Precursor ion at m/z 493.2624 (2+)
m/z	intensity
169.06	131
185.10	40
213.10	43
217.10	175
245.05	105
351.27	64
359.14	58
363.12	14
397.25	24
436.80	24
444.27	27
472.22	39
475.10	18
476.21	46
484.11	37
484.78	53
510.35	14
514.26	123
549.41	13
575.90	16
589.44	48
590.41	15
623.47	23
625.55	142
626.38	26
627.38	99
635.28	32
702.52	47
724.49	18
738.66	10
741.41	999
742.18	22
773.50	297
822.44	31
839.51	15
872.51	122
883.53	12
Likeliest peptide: LMNLYGFK (near certain)
Chemical formula: C47H72N10O11S
Mass error: -0.0 ppm
Cleavages seen: 5 of 7
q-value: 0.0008
Protein: Pyridoxal 5'-phosphate synthase subunit PdxT (pdxT, A6QEH2)
Position in protein: 54-61
Assignments: 217.10 a2 | 245.05 b2 | 351.27 y3 | 359.14 b3 | 436.80 y7^2 | 444.27 a4 | 472.22 b4 | 514.26 y4 | 627.38 y5 | 635.28 b5 | 741.41 y6 | 822.44 b7-17 | 872.51 y7

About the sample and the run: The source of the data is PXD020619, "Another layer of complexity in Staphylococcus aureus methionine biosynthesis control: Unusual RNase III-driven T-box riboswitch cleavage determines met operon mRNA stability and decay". The sample analysed here came from Staphylococcus aureus subsp. aureus str. Newman. The sample: strain: Newman; material: cells; medium: chemically defined medium without methionine; treatment: methionine addition after methionine deprivation; dose: 10 mM methionine. Peptides were generated by digestion with trypsin. Fragments were measured at unit resolution, so match them within 0.5 m/z.